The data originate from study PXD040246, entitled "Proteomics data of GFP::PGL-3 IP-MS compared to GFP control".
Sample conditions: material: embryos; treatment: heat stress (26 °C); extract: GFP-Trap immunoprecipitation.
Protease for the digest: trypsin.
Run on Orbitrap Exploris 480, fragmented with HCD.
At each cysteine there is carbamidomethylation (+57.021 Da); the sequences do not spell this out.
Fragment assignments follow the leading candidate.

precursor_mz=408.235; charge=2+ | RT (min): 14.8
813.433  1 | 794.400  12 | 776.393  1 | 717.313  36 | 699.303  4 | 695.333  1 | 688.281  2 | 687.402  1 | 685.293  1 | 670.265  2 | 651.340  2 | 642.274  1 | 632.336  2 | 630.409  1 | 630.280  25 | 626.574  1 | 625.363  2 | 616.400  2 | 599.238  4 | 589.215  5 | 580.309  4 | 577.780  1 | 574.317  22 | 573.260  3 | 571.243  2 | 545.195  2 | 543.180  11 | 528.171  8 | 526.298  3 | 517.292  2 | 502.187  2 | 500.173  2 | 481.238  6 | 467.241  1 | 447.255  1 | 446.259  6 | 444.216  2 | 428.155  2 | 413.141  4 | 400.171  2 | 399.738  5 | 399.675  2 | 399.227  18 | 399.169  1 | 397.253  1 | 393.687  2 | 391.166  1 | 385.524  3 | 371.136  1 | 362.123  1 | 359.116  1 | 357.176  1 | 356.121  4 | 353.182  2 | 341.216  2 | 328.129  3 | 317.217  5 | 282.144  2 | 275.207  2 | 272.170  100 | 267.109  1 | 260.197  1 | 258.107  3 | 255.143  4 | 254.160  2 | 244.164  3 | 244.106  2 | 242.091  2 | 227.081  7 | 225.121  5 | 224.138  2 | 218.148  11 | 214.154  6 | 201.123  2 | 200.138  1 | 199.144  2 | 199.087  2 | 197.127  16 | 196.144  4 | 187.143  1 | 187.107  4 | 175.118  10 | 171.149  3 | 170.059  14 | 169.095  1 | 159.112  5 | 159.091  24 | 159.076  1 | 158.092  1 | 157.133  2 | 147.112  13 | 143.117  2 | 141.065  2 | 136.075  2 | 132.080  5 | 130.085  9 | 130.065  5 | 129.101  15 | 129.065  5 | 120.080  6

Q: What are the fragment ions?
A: 147.11: y1 +K; 218.15: y2 +A; 317.22: y3 +V; 446.26: y4 +E; 517.29: y5 +A; 574.32: y6 +G; 687.40: y7 +L; 129.10: y1-H2O; 130.09: y1-NH3; 200.14: y2-H2O; 201.12: y2-NH3; 224.14: b2-H2O; 225.12: b2-NH3; 282.14: b3-NH3; 353.18: b4-NH3; 481.24: b5-H2O; 580.31: b6-H2O; 651.34: b7-H2O; 214.15: a2; 399.23: precursor-H2O++; 258.11: int(GAE); 357.18: int(GAEV)

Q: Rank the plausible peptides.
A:
1. QLGAEVAK - 0.99

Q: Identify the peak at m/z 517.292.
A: At m/z 517.292: y5, corresponding to the last 5 residues (AEVAK), charge 1+.

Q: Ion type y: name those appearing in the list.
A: y1, y2, y3, y4, y5, y6 and y7.

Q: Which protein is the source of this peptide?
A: SUMO-activating enzyme subunit aos-1 (aos-1, Q17820), residues 38 to 45.